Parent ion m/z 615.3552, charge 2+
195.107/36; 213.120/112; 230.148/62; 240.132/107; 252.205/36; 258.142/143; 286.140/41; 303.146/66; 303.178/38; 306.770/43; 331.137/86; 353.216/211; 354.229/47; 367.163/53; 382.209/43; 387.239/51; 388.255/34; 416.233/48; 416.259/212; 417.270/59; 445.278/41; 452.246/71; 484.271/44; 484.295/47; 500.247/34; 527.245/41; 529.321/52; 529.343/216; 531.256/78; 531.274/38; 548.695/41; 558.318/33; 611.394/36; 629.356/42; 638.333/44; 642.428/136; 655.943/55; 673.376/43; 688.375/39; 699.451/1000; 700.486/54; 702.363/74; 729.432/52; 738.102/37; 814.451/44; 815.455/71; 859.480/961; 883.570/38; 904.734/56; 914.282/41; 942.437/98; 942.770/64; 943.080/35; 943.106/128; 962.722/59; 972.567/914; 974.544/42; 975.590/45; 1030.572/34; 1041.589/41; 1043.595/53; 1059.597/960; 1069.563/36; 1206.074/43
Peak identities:
- y2 +QR, 303.18
- y3 +L, 416.26
- y4 +L, 529.34
- y5 +L, 642.43
- y6 +G, 699.45
- y7 +C(cam), 859.48
- y8 +L, 972.57
- y9 +S, 1059.60
- b2 +(cam)-LS, 258.14
- b4 +LC(cam), 531.26
- b7 +GLL, 814.45
- y9-H2O, 1041.59
- b2-H2O, 240.13
- b3-H2O, 353.22
- a2, 230.15
Peptide candidates:
#1 (cam)-LSLC(cam)GLLLQR (medium)
Measured neutral mass: 1228.696 Da

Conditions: Species of origin: Homo sapiens. Sample details: strain: FreeStyle 293-F; material: cells; treatment: vehicle (DMSO); time: 10 min. The proteins had been digested by trypsin.